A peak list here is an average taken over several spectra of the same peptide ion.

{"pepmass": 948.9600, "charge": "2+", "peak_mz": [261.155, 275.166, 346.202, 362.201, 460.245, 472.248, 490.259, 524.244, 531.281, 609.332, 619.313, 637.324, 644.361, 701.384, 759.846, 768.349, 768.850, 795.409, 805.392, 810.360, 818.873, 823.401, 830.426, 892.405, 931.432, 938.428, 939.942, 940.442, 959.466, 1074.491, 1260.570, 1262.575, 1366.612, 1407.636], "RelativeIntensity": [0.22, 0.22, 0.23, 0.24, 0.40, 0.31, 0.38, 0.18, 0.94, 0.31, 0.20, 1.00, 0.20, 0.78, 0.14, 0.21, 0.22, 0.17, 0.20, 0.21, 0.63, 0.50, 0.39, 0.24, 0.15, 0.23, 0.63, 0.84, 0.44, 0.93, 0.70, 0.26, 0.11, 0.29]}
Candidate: IFTQFWDEEGIANAQK
Probability: 99%
Not ruled out: none in contention
Mods: none
Order taken from the database: Q15-K16
Labelled peaks: 261.155 b2, 275.166 y2, 346.202 y3, 362.201 b3, 460.245 y4, 472.248 b4-H2O, 490.259 b4, 524.244 FTQF internal, 531.281 y5, 609.332 a5, 619.313 b5-H2O, 637.324 b5, 644.361 y6, 701.384 y7, 768.349 y13 2+, 768.850 y13 2+ isotope, 795.409 a6, 805.392 b6-H2O, 810.360 y14-NH3 2+, 818.873 y14 2+, 823.401 b6, 830.426 y8, 892.405 y15 2+, 938.428 b7, 939.942 precursor-H2O 2+, 940.442 precursor-H2O 2+ isotope, 959.466 y9, 1074.491 y10, 1260.570 y11, 1366.612 b11, 1407.636 y12

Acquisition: Source species: Zea mays. Fragmentation type: CID.